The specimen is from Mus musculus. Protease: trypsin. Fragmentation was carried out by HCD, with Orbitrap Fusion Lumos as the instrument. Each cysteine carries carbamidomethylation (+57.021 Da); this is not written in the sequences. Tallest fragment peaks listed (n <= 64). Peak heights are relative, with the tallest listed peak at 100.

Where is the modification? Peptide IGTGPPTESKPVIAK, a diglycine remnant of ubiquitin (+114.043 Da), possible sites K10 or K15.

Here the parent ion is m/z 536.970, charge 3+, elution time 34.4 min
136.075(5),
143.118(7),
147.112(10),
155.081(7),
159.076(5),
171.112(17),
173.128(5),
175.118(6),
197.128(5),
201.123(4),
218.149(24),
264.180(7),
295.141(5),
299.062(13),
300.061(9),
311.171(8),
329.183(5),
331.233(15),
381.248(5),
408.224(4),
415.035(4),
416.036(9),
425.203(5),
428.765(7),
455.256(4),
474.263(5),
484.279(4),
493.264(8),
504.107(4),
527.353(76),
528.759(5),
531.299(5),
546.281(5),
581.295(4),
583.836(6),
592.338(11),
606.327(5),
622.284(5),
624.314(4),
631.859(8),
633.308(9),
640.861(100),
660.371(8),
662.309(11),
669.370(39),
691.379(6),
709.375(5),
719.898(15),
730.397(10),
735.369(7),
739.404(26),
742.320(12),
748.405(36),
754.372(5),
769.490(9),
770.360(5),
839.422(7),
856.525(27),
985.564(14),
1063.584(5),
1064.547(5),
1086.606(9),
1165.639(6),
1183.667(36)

Modification at K10 explains y2 at 218.149, y3 at 331.233 and y5 at 527.353; modification at K15 does not. IGTGPPTESK[GG]PVIAK, modified at K10.

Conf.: near certain
Fragment assignments: 640.86 = y11^2; 527.35 = y5; 669.37 = y12^2; 748.41 = y14^2; 1183.67 = y10; 856.53 = y7; 739.40 = y14-H2O^2; 218.15 = y2; 171.11 = b2; 331.23 = y3; 719.90 = y13^2; 985.56 = y8; 592.34 = y10^2; 147.11 = y1; 1086.61 = y9; 769.49 = y6; 311.17 = b4-H2O; 631.86 = y11-H2O^2; 660.37 = y12-H2O^2; 735.37 = b8-H2O; 143.12 = a2; 155.08 = int(GP); 264.18 = y5^2; 428.77 = y7^2; 197.13 = int(PV); 329.18 = b4; 159.08 = int(GT); 425.20 = int(PPTE); 606.33 = b7-H2O; 754.37 = int(PPTESK[GG]); 381.25 = int(PVIA); 201.12 = y2-NH3; 581.30 = b11-H2O^2; 484.28 = y8-H2O^2; 408.22 = b5-H2O